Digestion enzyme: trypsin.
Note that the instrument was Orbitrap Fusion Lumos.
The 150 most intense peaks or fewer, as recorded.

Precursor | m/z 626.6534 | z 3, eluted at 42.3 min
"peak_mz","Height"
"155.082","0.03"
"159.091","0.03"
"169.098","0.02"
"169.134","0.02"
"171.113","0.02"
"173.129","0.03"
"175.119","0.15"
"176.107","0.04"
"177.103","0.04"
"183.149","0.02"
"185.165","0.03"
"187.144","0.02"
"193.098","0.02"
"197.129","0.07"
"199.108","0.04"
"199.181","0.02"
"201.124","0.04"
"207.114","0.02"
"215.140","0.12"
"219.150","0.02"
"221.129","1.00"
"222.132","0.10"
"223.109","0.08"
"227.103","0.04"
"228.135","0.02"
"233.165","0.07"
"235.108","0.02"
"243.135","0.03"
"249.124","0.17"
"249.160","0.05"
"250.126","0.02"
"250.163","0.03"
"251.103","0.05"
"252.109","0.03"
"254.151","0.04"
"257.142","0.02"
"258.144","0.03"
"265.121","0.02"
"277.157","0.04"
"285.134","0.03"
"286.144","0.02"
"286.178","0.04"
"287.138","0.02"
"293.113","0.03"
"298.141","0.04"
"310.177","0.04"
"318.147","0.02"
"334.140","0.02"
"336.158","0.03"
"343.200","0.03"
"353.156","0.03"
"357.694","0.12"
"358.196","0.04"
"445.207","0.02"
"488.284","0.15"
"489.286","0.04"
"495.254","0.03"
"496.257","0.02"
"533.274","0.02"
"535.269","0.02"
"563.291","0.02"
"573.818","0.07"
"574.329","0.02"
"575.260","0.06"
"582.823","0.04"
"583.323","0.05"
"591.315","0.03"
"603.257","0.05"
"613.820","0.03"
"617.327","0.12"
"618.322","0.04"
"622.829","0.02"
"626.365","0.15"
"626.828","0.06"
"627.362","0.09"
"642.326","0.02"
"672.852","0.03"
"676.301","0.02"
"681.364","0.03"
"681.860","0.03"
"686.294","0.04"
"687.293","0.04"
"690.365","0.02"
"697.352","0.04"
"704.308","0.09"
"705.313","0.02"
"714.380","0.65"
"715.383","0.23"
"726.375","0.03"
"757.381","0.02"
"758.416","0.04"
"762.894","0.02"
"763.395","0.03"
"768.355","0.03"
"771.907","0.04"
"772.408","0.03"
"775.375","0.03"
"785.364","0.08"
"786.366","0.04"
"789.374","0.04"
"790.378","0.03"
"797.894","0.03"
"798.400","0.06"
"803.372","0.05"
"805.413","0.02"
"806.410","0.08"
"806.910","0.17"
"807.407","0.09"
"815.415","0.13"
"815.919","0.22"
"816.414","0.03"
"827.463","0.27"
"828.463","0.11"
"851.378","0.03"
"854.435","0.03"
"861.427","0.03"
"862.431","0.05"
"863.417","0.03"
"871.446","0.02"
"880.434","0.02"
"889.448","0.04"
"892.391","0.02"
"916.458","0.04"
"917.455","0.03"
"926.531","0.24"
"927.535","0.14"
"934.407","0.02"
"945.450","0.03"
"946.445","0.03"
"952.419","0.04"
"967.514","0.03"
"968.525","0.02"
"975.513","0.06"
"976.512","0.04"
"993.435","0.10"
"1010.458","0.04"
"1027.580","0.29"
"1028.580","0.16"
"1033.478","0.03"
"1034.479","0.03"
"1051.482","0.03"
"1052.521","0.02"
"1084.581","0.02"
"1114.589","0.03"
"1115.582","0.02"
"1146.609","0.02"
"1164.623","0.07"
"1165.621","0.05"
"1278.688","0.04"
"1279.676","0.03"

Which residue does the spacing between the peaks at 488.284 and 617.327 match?
Gap of 129.043 observed, consistent with residue mass 129.043 for glutamate (E).

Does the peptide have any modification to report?
No.

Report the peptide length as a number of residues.
The peptide is 16 residues long.

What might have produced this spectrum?
1. TFSYTNHTVLPEALER | 99%

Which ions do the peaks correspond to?
y1 (175.119); y4 (488.284); y5 (617.327); y6 (714.380); y6^2+ (357.694); y7 (827.463); y8 (926.531); y9 (1027.580); y10^2+ (582.823); y11 (1278.688); y12^2+ (690.365); y13^2+ (771.907); y14^2+ (815.415); b2 (249.124); b3 (336.158); b7 (851.378); b8 (952.419); b9 (1051.482); y2-17 (287.138); y6-17 (697.352); y10-18^2+ (573.818); y12-18^2+ (681.364); y12-17^2+ (681.860); y13-18^2+ (762.894); y13-17^2+ (763.395); y14-18^2+ (806.410); y14-17^2+ (806.910); y15-17^2+ (880.434); b3-18 (318.147); b8-18 (934.407); b9-18 (1033.478); a2 (221.129); internal-TV-28 (173.129); internal-PE-28 (199.108); internal-TV (201.124); internal-FS-28 (207.114); internal-LE-28 (215.140); internal-SY-28 (223.109); internal-PE (227.103); internal-FS (235.108); internal-LE (243.135); internal-SY (251.103); internal-NH (252.109); internal-YT (265.121); internal-PEA (298.141); internal-TNH (353.156); a2 iso1 (222.132); b2 iso1 (250.126); y6^2+ iso1 (358.196); y4 iso1 (489.286); y10^2+ iso1 (583.323); y6 iso1 (715.383); y13^2+ iso1 (772.408); y14-17^2+ iso1 (807.407); y14^2+ iso1 (815.919); y14^2+ iso2 (816.414); y7 iso1 (828.463); y8 iso1 (927.535); y9 iso1 (1028.580); b9-18 iso1 (1034.479)